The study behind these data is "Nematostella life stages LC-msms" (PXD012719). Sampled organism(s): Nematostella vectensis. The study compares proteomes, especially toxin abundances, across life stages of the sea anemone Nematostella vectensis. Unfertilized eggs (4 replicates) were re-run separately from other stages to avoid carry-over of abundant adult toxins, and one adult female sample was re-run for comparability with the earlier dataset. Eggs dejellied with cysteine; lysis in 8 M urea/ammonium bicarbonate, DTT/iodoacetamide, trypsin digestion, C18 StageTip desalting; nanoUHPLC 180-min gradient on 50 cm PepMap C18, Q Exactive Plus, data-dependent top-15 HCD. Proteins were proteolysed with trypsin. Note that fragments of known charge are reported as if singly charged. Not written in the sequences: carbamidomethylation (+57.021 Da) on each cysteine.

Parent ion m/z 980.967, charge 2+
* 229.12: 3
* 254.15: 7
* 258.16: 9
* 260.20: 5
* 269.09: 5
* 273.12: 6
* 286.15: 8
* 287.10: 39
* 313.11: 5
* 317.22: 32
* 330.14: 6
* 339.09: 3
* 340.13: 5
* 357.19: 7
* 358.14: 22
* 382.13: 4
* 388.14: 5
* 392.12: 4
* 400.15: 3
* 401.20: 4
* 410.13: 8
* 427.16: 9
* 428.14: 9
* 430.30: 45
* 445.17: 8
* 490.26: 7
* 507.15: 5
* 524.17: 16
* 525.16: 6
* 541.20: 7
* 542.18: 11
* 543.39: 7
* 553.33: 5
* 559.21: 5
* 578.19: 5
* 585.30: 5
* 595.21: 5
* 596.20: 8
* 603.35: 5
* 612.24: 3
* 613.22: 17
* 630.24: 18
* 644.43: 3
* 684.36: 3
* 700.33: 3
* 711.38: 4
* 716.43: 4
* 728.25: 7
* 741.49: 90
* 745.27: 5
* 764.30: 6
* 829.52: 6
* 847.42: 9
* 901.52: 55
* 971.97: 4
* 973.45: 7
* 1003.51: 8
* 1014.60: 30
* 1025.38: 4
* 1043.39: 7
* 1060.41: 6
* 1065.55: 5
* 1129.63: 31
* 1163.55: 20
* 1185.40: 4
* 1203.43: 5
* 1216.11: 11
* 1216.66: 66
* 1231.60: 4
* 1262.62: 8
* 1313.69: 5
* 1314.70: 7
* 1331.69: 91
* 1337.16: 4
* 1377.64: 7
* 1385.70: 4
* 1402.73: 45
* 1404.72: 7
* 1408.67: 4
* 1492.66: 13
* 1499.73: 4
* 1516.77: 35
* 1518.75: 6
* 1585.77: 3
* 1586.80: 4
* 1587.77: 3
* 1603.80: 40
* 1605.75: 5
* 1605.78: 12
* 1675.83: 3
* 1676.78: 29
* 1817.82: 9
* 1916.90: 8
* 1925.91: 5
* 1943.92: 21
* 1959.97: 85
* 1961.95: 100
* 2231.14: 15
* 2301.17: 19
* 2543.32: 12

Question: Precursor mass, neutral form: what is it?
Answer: Taking the proton mass 1.00728 off the m/z and then multiplying by 2 gives 1959.919 Da.

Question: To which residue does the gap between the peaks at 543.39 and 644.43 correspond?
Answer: Gap of 101.04 observed, consistent with residue mass 101.05 for threonine (T).

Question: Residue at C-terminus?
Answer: The residue is lysine (K).

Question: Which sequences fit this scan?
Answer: {"DGNASNADSDLCPTILGIK": "99%"}

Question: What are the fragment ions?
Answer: internal DL (229.12), y2 (260.20), b3-H2O (269.09), internal NAS (273.12), b3 (287.10), y3 (317.22), a4 (330.14), b4-H2O (340.13), b4 (358.14), internal SNAD (388.14), b5-H2O (427.16), b5-NH3 (428.14), y4 (430.30), b5 (445.17), b6-H2O (541.20), b6-NH3 (542.18), y5 (543.39), b6 (559.21), b7-H2O (612.24), b7-NH3 (613.22), b7 (630.24), y6 (644.43), b8-NH3 (728.25), y7 (741.49), b8 (745.27), y8 (901.52), y9 (1014.60), b11-NH3 (1043.39), b11 (1060.41), y10 (1129.63), b12-NH3 (1203.43), y11 (1216.66), y12-H2O (1313.69), y12 (1331.69), y13-NH3 (1385.70), y13 (1402.73), y14-NH3 (1499.73), y14 (1516.77), y15-H2O (1585.77), y15 (1603.80)

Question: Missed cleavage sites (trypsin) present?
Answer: No site was missed.

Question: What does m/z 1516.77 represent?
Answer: m/z 1516.77, ion y14, the last 14 residues (NADSDLCPTILGIK), charge 1+.

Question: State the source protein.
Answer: Delta-aminolevulinic acid dehydratase (NEMVEDRAFT_v1g171543, A7SKC3), residues 90 to 108.

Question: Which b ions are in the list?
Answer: b3, b4, b5, b6, b7, b8 and b11.